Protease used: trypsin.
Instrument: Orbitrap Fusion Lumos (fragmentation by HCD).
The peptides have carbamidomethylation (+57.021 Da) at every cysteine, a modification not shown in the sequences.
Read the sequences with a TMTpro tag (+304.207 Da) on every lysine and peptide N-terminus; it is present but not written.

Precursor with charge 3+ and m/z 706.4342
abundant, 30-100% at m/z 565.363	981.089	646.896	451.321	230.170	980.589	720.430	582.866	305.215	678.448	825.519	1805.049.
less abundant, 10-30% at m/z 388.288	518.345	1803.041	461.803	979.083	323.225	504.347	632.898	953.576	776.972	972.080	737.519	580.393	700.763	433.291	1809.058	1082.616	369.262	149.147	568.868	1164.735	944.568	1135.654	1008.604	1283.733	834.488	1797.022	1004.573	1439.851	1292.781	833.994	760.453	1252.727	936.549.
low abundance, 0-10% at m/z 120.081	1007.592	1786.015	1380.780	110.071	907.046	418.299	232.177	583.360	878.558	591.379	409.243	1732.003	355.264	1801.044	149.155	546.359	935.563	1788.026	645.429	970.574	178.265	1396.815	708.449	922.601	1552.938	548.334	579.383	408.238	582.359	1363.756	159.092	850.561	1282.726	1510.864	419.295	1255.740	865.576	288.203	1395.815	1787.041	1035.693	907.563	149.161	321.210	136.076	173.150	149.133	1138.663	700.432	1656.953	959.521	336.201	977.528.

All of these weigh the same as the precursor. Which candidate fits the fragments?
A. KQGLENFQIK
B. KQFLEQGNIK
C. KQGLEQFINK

C

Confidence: secure, 99%
Fragment assignments: 451.321: y1, 565.363: y2, 678.448: y3, 825.519: y4, 953.576: y5, 1082.616: y6, 1252.727: y8, 1380.780: y9, 737.519: b1, 369.262: b1²⁺, 865.576: b2, 433.291: b2²⁺, 922.601: b3, 461.803: b3²⁺, 518.345: b4²⁺, 1164.735: b5, 582.866: b5²⁺, 1292.781: b6, 646.896: b6²⁺, 1439.851: b7, 720.430: b7²⁺, 1552.938: b8, 776.972: b8²⁺, 833.994: b9²⁺, 548.334: y2-NH3, 936.549: y5-NH3, 1363.756: y9-NH3, 700.432: prec-H2O³⁺, 700.763: prec-NH3³⁺, 120.081: imm. F, 305.215: cleaved tag